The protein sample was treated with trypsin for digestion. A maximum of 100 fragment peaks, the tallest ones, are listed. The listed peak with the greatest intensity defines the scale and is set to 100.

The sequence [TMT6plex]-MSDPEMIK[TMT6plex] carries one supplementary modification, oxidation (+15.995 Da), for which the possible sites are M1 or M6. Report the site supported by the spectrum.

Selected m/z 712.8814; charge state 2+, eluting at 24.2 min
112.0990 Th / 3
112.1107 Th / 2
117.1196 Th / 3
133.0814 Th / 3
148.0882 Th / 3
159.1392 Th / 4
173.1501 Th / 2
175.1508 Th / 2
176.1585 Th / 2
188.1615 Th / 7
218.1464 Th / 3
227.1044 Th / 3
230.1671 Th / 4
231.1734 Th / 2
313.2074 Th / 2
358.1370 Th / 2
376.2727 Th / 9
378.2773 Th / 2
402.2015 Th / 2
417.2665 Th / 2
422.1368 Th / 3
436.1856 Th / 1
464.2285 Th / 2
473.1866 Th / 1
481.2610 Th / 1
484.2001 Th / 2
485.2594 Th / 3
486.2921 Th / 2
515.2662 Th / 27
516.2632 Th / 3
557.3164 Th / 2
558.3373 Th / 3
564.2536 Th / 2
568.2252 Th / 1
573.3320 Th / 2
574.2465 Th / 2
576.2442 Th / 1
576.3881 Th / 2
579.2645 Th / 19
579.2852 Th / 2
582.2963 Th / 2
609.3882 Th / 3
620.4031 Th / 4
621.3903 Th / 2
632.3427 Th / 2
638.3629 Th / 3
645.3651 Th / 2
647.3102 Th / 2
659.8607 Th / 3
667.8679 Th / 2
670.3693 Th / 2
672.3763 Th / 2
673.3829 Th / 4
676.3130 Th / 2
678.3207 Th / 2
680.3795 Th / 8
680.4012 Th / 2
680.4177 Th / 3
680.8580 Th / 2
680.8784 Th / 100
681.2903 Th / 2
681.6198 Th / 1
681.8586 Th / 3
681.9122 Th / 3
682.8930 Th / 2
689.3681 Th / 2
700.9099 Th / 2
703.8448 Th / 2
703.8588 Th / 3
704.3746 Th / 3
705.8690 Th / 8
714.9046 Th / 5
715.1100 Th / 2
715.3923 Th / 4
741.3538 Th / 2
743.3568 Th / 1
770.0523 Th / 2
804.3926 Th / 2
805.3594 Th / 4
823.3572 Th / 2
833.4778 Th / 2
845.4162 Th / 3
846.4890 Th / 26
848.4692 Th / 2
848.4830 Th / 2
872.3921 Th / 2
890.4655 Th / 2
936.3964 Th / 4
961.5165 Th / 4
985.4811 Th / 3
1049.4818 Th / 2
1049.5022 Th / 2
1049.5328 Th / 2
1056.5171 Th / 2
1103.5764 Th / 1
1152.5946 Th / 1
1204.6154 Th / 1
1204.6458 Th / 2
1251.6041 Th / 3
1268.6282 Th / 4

The position is M1, as in [TMT6plex]-M[Oxidation]SDPEMIK[TMT6plex]. Fits M1, not M6: b3 at 579.2645, b5 at 805.3594 and y5 at 846.4890.

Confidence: 0.99
Fragment annotation: 680.88 precursor-CH4SO²⁺; 515.27 b3-CH4SO; 846.49 y5; 579.26 b3; 376.27 y1; 230.17 whole tag; 936.40 b6; 805.36 b5; 620.40 y3; 961.52 y6; 985.48 b7-CH4SO; 516.26 y7-NH3²⁺; 464.23 b2; 741.35 b5-CH4SO; 676.31 b4; 1049.48 b7; 872.39 b6-CH4SO; 481.26 y6²⁺